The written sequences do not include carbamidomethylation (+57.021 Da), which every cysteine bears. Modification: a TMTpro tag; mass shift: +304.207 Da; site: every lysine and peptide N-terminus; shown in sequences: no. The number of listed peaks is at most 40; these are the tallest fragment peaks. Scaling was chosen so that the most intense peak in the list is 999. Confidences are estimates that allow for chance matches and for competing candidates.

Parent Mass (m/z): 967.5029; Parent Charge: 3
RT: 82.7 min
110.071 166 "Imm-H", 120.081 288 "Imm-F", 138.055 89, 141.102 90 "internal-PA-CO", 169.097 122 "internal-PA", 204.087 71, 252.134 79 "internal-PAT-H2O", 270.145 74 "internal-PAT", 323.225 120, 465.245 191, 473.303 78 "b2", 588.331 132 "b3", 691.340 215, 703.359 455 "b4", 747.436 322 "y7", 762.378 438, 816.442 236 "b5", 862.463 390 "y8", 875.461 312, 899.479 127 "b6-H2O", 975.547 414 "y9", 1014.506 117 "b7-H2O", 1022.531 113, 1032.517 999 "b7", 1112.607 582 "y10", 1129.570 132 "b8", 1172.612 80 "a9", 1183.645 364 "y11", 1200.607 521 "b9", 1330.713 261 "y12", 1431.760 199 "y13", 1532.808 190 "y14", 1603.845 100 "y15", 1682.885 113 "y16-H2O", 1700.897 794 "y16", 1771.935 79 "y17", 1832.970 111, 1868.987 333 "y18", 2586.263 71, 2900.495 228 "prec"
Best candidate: PADDLTDPAPATTFAHLDATTVLSR - 0.99
Elemental formula: C121[13C]7H203N31[15N]2O43
Monoisotopic mass: 2899.4888 Da
Precursor mass error: -0.7 ppm
Cleavages seen: 16 of 24
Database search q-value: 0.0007
Termini: one end was not made by the enzyme

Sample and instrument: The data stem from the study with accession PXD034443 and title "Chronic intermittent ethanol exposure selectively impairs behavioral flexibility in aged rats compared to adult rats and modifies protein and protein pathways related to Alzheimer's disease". Source species: Rattus norvegicus. Sample details: material: hippocampus; time: young adult (8 weeks old at start); tmt mix: ethanol gavage and water gavage rats; fraction: 19. The protease used was trypsin. Tandem mass spectra were obtained on Q Exactive HF.